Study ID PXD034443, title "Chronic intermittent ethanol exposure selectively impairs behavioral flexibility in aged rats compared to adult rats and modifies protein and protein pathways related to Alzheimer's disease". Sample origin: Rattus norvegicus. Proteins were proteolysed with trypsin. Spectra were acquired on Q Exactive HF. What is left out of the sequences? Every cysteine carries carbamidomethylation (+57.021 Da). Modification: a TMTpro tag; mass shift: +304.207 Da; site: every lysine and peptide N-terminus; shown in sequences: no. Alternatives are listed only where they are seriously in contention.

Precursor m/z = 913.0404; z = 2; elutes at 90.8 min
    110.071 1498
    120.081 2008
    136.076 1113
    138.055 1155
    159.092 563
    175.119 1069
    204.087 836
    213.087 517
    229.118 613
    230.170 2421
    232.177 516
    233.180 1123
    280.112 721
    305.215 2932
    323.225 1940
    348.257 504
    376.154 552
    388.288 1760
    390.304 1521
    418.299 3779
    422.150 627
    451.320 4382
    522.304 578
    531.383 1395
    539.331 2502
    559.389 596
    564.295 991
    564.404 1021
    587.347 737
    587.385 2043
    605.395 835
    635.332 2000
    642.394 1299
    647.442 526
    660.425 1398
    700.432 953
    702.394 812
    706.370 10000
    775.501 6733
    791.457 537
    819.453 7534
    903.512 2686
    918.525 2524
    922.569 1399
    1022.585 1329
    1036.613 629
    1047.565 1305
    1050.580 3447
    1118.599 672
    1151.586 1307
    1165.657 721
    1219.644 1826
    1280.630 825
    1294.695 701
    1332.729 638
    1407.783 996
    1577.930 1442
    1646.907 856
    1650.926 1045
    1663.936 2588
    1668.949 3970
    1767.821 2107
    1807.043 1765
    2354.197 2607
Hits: {"IIEENFPNLK": "uncertain", "IIEENFPNIK": "outside chance"}
Mass alone cannot separate the I and L versions.
Labelled peaks for the leading candidate: 775.501 [y(4)], 451.320 [y(1)], 418.299 [b(1)], 1050.580 [b(6)], 305.215 [cleaved tag], 903.512 [b(5)], 120.081 [imm(F)], 390.304 [a(1)], 922.569 [y(5)], 660.425 [b(3)], 531.383 [b(2)], 1022.585 [a(6)], 564.404 [y(2)], 1407.783 [y(9)], 1165.657 [y(7)], 1294.695 [y(8)], 1036.613 [y(6)]